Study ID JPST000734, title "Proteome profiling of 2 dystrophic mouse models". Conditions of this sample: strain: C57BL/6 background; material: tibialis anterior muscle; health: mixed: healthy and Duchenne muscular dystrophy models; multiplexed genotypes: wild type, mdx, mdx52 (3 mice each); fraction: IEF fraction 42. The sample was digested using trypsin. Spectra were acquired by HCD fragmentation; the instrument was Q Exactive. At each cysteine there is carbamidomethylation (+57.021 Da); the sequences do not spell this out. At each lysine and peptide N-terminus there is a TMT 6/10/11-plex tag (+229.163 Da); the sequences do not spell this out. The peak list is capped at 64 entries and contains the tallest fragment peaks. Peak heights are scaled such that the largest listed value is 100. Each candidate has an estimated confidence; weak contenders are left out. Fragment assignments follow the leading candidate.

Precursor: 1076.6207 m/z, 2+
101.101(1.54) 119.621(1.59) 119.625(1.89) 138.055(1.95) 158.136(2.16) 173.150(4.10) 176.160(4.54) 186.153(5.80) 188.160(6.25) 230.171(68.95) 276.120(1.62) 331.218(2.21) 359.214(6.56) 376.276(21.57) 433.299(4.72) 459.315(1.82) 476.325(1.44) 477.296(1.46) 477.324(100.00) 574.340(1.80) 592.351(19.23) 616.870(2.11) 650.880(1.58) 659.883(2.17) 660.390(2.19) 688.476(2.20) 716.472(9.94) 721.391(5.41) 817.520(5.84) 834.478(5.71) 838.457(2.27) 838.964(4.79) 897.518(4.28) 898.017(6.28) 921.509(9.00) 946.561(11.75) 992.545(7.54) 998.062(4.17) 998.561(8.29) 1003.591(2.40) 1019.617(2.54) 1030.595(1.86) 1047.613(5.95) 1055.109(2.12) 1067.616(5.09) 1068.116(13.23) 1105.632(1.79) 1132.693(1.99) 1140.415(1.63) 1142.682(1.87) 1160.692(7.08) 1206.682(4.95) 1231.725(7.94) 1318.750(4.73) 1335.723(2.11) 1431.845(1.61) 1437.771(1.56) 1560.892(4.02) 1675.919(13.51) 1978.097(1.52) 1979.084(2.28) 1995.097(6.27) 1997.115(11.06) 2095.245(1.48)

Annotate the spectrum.
| m/z | ion |
|---|---|
| 230.17 | cleaved tag |
| 331.22 | a1 |
| 359.21 | b1 |
| 376.28 | y1 |
| 459.32 | y2-H2O |
| 477.32 | y2 |
| 574.34 | y3-H2O |
| 592.35 | y3 |
| 650.88 | b8-H2O^2 |
| 659.88 | b8^2 |
| 660.39 | b8^2 iso1 |
| 688.48 | a2 |
| 716.47 | b2 |
| 721.39 | y4 |
| 817.52 | b3 |
| 834.48 | y5 |
| 838.46 | b11^2 |
| 897.52 | y12^2 |
| 898.02 | y12^2 iso1 |
| 921.51 | y6 |
| 946.56 | b4 |
| 992.55 | y7 |
| 1019.62 | a5 |
| 1047.61 | b5 |
| 1067.62 | p-H2O^2 |
| 1068.12 | p-NH3^2 |
| 1105.63 | y8 |
| 1132.69 | a6 |
| 1142.68 | b6-H2O |
| 1160.69 | b6 |
| 1206.68 | y9 |
| 1231.73 | b7 |
| 1335.72 | y10 |
| 1431.85 | b9 |
| 1560.89 | b10 |
| 1675.92 | b11 |

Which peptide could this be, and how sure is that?
EKTETLASLEDTK (99%)

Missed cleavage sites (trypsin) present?
No cut occurred after K2, so the count is 1.

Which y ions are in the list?
y1, y2, y3, y4, y5, y6, y7, y8, y9, y10 and y12.